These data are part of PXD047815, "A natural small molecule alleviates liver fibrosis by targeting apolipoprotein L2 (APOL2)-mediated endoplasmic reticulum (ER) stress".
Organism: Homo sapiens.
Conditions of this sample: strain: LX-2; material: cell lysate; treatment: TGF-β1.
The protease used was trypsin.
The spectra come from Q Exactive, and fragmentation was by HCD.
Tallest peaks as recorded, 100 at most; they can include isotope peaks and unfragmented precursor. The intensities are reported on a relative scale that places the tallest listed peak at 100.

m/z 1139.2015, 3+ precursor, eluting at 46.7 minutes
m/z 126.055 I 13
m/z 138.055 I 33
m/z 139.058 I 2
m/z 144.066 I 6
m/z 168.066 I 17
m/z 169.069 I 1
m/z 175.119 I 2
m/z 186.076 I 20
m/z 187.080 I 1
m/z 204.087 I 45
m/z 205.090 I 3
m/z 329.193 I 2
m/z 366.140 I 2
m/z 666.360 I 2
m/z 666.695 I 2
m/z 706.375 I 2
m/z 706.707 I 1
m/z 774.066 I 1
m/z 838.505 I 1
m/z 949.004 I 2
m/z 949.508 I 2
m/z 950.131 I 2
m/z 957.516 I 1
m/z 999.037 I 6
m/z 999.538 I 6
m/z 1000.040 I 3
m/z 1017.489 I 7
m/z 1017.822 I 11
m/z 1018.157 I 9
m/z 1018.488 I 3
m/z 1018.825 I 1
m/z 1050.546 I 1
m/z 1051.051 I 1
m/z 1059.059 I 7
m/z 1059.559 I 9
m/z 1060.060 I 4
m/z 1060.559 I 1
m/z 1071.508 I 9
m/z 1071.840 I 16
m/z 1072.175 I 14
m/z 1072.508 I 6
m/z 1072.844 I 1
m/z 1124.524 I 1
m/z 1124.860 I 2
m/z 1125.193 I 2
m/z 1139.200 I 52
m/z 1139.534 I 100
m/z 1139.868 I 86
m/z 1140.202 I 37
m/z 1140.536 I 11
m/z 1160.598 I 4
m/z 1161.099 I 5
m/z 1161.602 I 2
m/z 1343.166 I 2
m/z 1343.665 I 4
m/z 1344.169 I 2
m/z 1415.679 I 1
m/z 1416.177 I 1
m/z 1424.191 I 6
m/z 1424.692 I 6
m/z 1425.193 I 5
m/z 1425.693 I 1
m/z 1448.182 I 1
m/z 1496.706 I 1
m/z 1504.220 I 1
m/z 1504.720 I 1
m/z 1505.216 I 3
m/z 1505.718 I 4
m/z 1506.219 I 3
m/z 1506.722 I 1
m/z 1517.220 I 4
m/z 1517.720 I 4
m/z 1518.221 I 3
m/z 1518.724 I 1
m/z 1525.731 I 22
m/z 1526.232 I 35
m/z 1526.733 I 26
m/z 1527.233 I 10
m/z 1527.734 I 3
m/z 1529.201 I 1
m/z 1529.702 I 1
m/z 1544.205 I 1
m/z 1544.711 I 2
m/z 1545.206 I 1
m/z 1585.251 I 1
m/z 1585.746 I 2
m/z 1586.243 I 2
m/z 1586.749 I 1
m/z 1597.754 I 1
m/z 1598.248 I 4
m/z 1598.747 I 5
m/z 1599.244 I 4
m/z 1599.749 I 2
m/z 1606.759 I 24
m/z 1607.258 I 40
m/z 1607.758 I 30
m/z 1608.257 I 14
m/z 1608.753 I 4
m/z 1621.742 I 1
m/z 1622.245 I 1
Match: TARPPLREQQFN[Glycan:HexNAc5Hex3]STIR (prob. 90%)
Molecular formula: C140H231N33O65
Precursor mass error: +1.2 ppm
Explained intensity: 51%
Backbone bonds with an ion: 2 of 15
Neutral mass: 3414.583 Da
Peaks accounted for: 1139.53 -> precursor^3+ isotope; 1139.87 -> precursor^3+ 2nd isotope; 1139.20 -> precursor^3+; 204.09 -> HexNAc; 1140.20 -> precursor^3+ 3rd isotope; 138.06 -> HexNAc fragment; 186.08 -> HexNAc-H2O; 168.07 -> HexNAc-2H2O; 1059.56 -> Y1^2+ isotope; 1059.06 -> Y1^2+; 144.07 -> HexNAc fragment; 1160.60 -> b10-NH3; 1060.06 -> Y1^2+ 2nd isotope; 205.09 -> HexNAc isotope; 329.19 -> b3; 366.14 -> HexHexNAc; 139.06 -> HexNAc fragment isotope; 1161.60 -> b10-NH3 isotope; 175.12 -> y1; 706.38 -> Y1^3+; 169.07 -> HexNAc-2H2O isotope; 187.08 -> HexNAc-H2O isotope; 1060.56 -> Y1^2+ 3rd isotope; 706.71 -> Y1^3+ isotope; 774.07 -> Y2^3+; 957.52 -> Y0^2+